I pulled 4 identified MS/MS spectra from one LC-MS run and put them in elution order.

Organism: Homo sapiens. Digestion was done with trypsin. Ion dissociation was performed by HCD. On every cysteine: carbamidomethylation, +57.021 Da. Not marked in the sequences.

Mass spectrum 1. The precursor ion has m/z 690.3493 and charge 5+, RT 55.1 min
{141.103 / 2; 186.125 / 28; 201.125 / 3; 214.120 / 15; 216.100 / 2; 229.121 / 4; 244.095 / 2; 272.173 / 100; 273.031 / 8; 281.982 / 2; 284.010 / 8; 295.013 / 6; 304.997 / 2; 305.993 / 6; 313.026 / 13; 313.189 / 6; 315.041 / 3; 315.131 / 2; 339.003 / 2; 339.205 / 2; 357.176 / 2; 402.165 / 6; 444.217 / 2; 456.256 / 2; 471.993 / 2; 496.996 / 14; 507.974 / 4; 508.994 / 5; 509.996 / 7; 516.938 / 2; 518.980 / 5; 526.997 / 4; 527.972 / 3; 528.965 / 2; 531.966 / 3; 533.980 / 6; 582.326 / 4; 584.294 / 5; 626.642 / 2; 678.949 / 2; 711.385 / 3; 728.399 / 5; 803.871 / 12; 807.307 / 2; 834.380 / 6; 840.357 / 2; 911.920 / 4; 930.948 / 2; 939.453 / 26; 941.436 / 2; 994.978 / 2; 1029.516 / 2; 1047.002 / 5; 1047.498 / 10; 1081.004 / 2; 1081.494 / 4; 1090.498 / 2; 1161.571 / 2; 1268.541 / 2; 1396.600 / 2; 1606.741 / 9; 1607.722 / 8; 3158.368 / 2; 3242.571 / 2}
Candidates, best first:
1. NVVTSVAGLSAQDISQPLQNSFIHTGHGDSDPR (confidence 90%)
What each peak is: 186.125 a2, 201.125 VT internal, 214.120 b2, 216.100 SQ internal, 229.121 DI internal, 244.095 QD internal, 272.173 y2, 313.189 b3, 315.131 y6-NH3++, 339.205 QPL internal, 357.176 QDI internal, 402.165 SAQD internal, 582.326 b6-H2O, 626.642 y17+++, 728.399 b8, 834.380 y15++, 840.357 y8, 930.948 y17-NH3++, 939.453 y17++, 994.978 y18-NH3++, 1047.002 y19++, 1047.498 y19++ isotope

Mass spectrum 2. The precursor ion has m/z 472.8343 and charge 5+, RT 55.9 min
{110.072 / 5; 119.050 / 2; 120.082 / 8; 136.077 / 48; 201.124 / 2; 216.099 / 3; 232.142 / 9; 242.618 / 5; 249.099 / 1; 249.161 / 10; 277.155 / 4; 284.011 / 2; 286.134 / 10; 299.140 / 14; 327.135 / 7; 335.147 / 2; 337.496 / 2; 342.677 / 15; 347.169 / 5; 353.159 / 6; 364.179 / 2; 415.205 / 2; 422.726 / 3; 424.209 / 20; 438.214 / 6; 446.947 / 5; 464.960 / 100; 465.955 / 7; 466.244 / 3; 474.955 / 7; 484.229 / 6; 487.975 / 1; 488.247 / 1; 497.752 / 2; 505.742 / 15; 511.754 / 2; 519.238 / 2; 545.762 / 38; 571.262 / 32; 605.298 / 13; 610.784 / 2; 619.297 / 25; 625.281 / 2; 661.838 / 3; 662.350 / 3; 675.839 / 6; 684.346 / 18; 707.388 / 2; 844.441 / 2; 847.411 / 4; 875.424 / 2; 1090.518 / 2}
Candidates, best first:
1. SQHILQHMDFLYYLSHDGR (confidence 99%)
What each peak is: 110.072 imm H, 120.082 imm F, 136.077 imm Y, 201.124 LS internal, 216.099 b2, 232.142 y2, 242.618 y4++, 249.161 LY-CO internal, 277.155 LY internal, 286.134 y5++, 299.140 YY-CO internal, 327.135 YY internal, 335.147 b3-H2O, 337.496 y8+++, 342.677 y6++, 347.169 y3, 353.159 b3, 364.179 b9+++, 415.205 y7-H2O++, 422.726 b7++, 424.209 y7++, 466.244 b4, 484.229 y4, 488.247 b8++, 505.742 y8++, 545.762 b9++, 571.262 y5, 610.784 b10-NH3++, 619.297 b10++, 675.839 b11++, 684.346 y6, 707.388 b6, 844.441 b7, 847.411 y7, 1090.518 b9

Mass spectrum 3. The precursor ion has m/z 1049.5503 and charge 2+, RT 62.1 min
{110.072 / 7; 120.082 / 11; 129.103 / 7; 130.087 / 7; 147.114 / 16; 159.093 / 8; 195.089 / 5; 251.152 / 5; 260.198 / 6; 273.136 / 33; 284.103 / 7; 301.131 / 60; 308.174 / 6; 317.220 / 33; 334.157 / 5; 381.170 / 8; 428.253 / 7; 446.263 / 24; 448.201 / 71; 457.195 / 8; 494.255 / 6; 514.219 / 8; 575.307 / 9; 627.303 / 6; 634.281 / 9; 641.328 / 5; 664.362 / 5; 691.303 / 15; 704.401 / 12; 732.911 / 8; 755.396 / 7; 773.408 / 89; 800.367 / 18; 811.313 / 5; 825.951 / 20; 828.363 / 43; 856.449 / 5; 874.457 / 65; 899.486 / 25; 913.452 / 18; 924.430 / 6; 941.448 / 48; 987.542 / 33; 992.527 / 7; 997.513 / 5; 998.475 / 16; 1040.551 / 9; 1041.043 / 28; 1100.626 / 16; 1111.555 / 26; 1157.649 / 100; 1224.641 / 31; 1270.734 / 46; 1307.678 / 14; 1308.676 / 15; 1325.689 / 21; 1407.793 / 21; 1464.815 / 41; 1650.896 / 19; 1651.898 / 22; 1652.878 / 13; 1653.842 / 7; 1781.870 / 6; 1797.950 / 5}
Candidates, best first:
1. NWFWGHLGLITPTEEGLK (confidence 99%)
What each peak is: 110.072 imm H, 120.082 imm F, 129.103 y1-H2O, 130.087 y1-NH3, 147.114 y1, 159.093 imm W, 195.089 GH internal, 251.152 HL internal, 260.198 y2, 273.136 a2, 284.103 b2-NH3, 301.131 b2, 308.174 GHL internal, 317.220 y3, 334.157 WF internal, 381.170 WGH internal, 428.253 y4-H2O, 446.263 y4, 448.201 b3, 457.195 PTEE internal, 494.255 WGHL internal, 514.219 PTEEG internal, 575.307 y5, 627.303 PTEEGL internal, 634.281 b4, 691.303 b5, 704.401 y13++, 732.911 y14++, 755.396 y7-H2O, 773.408 y7, 800.367 a6, 825.951 y15++, 828.363 b6, 856.449 y8-H2O, 874.457 y8, 899.486 y16++, 913.452 a7, 924.430 b7-NH3, 941.448 b7, 987.542 y9, 992.527 y17++, 998.475 b8, 1040.551 prec-H2O++, 1041.043 prec-NH3++, 1100.626 y10, 1111.555 b9, 1157.649 y11, 1224.641 b10, 1270.734 y12, 1307.678 b11-H2O, 1308.676 b11-H2O isotope, 1325.689 b11, 1407.793 y13, 1464.815 y14, 1650.896 y15, 1651.898 y15 isotope, 1781.870 b15, 1797.950 y16

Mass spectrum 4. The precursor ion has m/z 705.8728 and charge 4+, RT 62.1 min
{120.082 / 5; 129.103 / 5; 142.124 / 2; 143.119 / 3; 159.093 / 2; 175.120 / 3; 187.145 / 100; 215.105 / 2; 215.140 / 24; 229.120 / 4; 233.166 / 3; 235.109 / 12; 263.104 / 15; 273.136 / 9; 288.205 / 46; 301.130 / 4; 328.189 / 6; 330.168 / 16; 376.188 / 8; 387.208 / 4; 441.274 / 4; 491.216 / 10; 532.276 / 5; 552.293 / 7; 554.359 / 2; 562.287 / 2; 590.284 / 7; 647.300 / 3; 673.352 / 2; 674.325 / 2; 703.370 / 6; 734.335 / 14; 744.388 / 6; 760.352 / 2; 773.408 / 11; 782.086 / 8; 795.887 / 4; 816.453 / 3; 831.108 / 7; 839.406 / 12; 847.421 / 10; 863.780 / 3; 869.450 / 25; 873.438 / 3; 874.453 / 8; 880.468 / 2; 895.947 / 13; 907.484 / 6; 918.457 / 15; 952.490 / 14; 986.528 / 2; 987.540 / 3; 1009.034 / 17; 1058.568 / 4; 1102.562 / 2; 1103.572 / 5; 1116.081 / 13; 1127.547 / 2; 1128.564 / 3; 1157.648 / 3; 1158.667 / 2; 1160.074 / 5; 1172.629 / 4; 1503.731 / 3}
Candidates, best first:
1. TLDFIDVLLLSKDEDGKALSDEDIR (confidence 99%)
What each peak is: 120.082 imm F, 175.120 y1, 187.145 a2, 215.105 DV internal, 215.140 b2, 229.120 LD internal, 235.109 DF-CO internal, 263.104 DF internal, 288.205 y2, 328.189 IDV internal, 330.168 b3, 376.188 LDF internal, 441.274 IDVL internal, 491.216 DFID internal, 532.276 y4, 552.293 y10++, 647.300 y5, 674.325 y12++, 734.335 y6, 744.388 y20+++, 782.086 y21+++, 795.887 y14++, 831.108 y22+++, 839.406 y15++, 847.421 y7, 869.450 y23+++, 895.947 y16++, 918.457 y8, 952.490 y17++, 987.540 b18++, 1009.034 y18++, 1058.568 y19++, 1103.572 y10, 1116.081 y20++, 1172.629 y21++